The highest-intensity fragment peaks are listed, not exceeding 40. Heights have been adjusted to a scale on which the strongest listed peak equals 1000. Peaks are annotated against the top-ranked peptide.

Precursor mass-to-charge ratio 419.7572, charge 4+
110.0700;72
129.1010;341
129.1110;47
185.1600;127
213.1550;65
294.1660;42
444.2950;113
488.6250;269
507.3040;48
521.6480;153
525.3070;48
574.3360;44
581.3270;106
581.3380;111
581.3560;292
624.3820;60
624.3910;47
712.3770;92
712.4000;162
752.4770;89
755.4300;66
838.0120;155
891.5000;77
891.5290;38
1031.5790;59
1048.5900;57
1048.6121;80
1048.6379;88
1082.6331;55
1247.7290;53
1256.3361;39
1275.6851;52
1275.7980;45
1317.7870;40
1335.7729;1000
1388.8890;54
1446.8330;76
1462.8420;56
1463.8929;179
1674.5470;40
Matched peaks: y12 1335.7729 | y5 581.3560 | y13^3+ 488.6250 | y13 1463.8929 | y6 712.4000 | y14^3+ 521.6480 | a2 185.1600 | y4 444.2950 | y13-NH3 1446.8330 | imm H 110.0700 | b2 213.1550 | PRLGTV internal 624.3820 | y10 1082.6331 | imm R 129.1110 | HR internal 294.1660 | y12-H2O 1317.7870
Best candidate: IVKPRLGTVMHRVIG, probability 0.99
PTMs: none
Monoisotopic mass: 1675.0079 Da
Precursor error: -4.9 ppm
Cleavages seen: 7 of 14
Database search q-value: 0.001
Protein match: Transmembrane protein 87B (TMEM87B, Q96K49)
Position in protein: 311-325
Taxon: Homo sapiens
Measured neutral mass: 1675.000 Da

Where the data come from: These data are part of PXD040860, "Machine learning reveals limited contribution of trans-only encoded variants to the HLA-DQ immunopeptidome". The origin of the sample is Homo sapiens. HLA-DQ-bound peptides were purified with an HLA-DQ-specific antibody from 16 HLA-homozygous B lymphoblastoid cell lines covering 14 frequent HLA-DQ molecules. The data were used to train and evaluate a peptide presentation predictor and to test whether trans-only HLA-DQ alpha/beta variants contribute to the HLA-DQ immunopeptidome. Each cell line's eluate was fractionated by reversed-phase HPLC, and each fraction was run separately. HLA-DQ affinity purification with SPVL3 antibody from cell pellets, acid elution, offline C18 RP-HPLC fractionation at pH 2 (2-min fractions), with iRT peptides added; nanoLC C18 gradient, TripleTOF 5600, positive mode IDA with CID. Conditions of this sample: run type: fraction series; strain: IHW09060; material: HLA-homozygous B lymphoblastoid cells; medium: RPMI with 15% fetal bovine serum and sodium pyruvate; extract: HLA-DQ-bound peptides (SPVL3 antibody affinity eluate); fraction: RP-HPLC fraction 21. Protease: none. Note that the instrument was TripleTOF 5600.